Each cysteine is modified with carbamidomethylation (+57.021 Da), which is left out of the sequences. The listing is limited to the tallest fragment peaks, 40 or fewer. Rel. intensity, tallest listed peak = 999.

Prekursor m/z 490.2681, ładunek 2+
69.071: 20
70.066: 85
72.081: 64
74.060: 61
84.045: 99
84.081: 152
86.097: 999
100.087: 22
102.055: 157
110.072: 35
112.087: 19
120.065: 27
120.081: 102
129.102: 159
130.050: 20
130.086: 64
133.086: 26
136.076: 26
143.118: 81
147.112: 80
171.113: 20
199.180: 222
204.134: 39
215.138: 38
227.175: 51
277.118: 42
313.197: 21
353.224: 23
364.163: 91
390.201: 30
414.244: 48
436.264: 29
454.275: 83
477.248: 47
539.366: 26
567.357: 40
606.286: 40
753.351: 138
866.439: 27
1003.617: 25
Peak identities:
147.112	y1
204.134	y2
364.163	y3
477.248	y4
606.286	y5
753.351	y6
866.439	y7
227.175	b2
129.102	y1-H2O
130.086	y1-NH3
199.180	a2
277.118	int. FE
390.201	int. IFE
84.045	imm. E-H2O
84.081	imm. K-NH3
86.097	imm. L/I
102.055	imm. E
120.081	imm. F
Top candidate: LIFELCGK
Match probability: 0.99
Modifications: only the fixed ones | Theoretical neutral mass: 978.5208 Da | Mass error: +0.8 ppm | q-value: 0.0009 | From protein: Alcohol dehydrogenase, iron-dependent (HMP0721_1217, E6MGT4) | Species: Pseudoramibacter alactolyticus | Neutral mass: 978.522 Da | Stretches of unproven order: none

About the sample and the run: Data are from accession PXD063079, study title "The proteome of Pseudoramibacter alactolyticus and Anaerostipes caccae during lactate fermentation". Species listed for the study: Anaerostipes caccae and Pseudoramibacter alactolyticus. Conditions of this sample: material: cells; time: mid-exponential phase. Digestion was done with trypsin. MS/MS on Q Exactive, fragmentation by HCD.